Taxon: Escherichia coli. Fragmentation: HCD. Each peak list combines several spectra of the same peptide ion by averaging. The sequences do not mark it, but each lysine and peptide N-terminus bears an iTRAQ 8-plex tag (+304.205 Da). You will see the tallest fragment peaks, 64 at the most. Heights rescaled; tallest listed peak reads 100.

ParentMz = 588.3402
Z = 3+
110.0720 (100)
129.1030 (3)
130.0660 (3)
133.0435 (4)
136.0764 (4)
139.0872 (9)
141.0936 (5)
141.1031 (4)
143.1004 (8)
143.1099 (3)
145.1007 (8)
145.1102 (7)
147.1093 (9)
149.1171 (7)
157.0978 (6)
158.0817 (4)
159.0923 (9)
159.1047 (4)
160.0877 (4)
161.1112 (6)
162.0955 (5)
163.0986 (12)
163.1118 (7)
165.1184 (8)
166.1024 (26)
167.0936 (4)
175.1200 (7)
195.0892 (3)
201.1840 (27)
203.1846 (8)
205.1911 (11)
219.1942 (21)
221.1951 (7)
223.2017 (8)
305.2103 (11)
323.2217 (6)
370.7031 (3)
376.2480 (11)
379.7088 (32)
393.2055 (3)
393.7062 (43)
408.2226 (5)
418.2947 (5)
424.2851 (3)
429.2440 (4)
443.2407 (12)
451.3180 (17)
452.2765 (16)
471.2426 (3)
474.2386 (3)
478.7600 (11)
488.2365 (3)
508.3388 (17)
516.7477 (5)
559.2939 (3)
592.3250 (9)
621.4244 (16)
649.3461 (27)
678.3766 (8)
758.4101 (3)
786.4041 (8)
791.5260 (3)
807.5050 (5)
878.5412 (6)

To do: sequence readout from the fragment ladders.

The neutral mass is 1761.999 Da for the 3+ precursor at m/z 588.3402.

The y-ion series, read from the C-terminus, with a start of 19.018 (water plus a proton):
y1 451.3180: +432.3002 = K(+304.21)
y2 508.3388: +57.0208 = G
y3 621.4244: +113.0856 = L/I
y4 807.5050: +186.0806 = W
y5 878.5412: +71.0362 = A
From the final y ion to the whole peptide (MH+): 884.46 = a gap (residues unknown)

Beginning at a proton (1.007), read the b ions from the N-terminus:
b1 376.2480: +375.2407 = A with the terminal +304.21
b3 592.3250: +216.0770 = a gap, perhaps C + L/I, or D + T, or E + S
b4 649.3461: +57.0211 = G
b5 786.4041: +137.0580 = H

Joining the ladders at b 786.4041 and y 878.5412: 99.07 = V

The steps fix A[gap 216.0770]GHVAWLGK, where a mass stands for residues that they leave open. I and L are not distinguished.

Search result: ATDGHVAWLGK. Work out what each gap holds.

216.0770 = TD (calculated 216.075)
The whole peptide comes to 1761.999 Da, against 1761.999 measured.

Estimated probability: 99%
Fragment annotation:
ion	m/z
Imm-H	110.0720
Imm-W	159.0923
internal-GH-CO	167.0936
internal-GH	195.0892
tag ion	305.2103
b(1)	376.2480
b(5) 2+	393.7062
b(6) 2+	443.2407
y(1)	451.3180
b(7) 2+	478.7600
y(2)	508.3388
b(3)	592.3250
y(3)	621.4244
b(4)	649.3461
a(5)	758.4101
b(5)	786.4041
y(4)	807.5050
y(5)	878.5412